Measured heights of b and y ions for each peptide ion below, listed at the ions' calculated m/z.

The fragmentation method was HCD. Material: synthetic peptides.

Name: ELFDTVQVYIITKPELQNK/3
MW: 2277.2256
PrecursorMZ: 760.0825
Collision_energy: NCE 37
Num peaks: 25
147.113 7 y1
243.134 33 b2
261.156 17 y2
364.701 1 y6++
389.214 7 y3
428.748 2 y7++
479.272 1 y8++
502.298 16 y4
535.814 4 y9++
592.356 2 y10++
631.341 5 y5
673.888 6 y11++
723.422 3 y12++
728.394 100 y6
787.451 4 y13++
836.985 2 y14++
856.489 19 y7
887.509 1 y15++
932.472 1 b8
957.536 31 y8
1070.620 30 y9
1183.704 17 y10
1346.768 21 y11
1445.836 8 y12
1573.895 2 y13

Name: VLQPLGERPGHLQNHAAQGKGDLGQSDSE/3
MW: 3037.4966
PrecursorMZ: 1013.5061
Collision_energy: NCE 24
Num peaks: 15
213.160 52 b2
341.218 77 b3
437.151 13 y4
622.231 12 y6
735.316 18 y7
838.953 16 b15++
874.471 17 b16++
909.990 15 b17++
974.019 13 b18++
1066.577 13 b20++
1152.601 43 b22++
1209.143 13 b23++
1291.576 14 y13
1349.650 100 y26++
1413.679 21 y27++

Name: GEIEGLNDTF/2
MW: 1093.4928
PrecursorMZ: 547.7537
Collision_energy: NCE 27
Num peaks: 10
166.086 100 y1
187.071 21 b2
267.134 15 y2
300.155 20 b3
429.198 7 b4
486.219 8 b5
496.204 7 y4
599.304 9 b6
795.352 6 y7
929.421 16 b9

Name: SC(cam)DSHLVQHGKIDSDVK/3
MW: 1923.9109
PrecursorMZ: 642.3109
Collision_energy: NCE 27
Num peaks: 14
147.113 17 y1
246.181 49 y2
248.070 8 b2
532.733 10 b9++
561.243 6 b10++
625.291 16 b11++
669.872 7 y12++
700.272 8 b6
738.402 8 y13++
739.346 9 b13++
839.431 19 y15++
840.376 100 b15++
861.468 8 y8
889.910 15 b16++